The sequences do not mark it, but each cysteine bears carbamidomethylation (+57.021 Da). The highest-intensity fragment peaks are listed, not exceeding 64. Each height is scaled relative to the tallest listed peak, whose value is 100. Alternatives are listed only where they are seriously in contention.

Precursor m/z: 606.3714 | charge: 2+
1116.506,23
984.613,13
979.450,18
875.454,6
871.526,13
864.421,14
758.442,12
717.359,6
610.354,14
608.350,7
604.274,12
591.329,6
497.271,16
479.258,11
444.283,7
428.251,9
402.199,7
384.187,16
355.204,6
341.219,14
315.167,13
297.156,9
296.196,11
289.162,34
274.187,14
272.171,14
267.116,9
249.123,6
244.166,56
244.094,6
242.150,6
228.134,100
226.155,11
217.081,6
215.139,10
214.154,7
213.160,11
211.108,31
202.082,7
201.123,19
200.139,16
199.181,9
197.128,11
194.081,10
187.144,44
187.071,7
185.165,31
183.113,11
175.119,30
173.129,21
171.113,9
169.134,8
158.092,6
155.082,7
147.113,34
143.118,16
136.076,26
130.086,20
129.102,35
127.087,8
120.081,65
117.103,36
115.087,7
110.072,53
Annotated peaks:
  147.113 y1
  244.166 y2
  444.283 y4
  758.442 y7
  871.526 y8
  984.613 y9
  228.134 b2
  341.219 b3
  129.102 y1-18
  130.086 y1-17
  226.155 y2-18
  211.108 b2-17
  200.139 a2
  297.156 internal LSN-18
  315.167 internal LSN
  402.199 internal SNIS
  428.251 internal ILSN
What it could be:
  VQILSNISIPK, 0.99
Molecular formula: C55H98N14O16
Monoisotopic mass: 1210.7285 Da
Mass error: -0.2 ppm
Bonds covered: 6 of 10
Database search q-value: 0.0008
Measured neutral mass: 1210.728 Da
Residues the ladder does not order: V1-Q2, S5-I7, S8-I9

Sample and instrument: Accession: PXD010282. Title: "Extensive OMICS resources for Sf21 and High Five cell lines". Species in the dataset: Spodoptera frugiperda and Trichoplusia ni. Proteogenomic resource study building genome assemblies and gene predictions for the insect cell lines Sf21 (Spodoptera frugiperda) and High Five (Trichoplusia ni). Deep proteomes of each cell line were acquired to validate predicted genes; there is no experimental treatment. Conditions of this sample: strain: Sf21; material: cells; extract: tryptic peptides, high pH reversed-phase prefractionated; method: MaxQuant Andromeda peak list, HCD FTMS. Digest: trypsin. Peaks come from MaxQuant's processed lists, in which most multiply charged fragments are given as 1+.